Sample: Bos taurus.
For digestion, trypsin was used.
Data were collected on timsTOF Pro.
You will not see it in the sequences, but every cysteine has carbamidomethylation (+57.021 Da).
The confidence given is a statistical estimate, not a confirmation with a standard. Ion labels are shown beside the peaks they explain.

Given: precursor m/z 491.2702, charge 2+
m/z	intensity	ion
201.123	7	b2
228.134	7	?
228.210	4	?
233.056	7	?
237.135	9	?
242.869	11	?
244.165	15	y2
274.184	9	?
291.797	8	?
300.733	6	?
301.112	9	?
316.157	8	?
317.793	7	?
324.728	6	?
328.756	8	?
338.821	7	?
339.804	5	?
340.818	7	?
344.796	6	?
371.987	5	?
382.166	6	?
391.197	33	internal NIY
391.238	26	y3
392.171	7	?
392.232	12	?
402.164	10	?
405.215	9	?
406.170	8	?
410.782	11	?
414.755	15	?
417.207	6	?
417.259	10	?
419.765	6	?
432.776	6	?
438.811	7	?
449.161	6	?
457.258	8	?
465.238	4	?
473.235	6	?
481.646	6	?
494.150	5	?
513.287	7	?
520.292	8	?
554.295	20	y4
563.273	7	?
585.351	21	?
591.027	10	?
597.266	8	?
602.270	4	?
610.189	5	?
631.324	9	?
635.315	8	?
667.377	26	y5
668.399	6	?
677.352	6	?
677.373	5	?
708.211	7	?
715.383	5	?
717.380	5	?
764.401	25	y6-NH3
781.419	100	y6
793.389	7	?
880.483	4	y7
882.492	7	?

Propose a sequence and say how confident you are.
TVNIYFPK - very high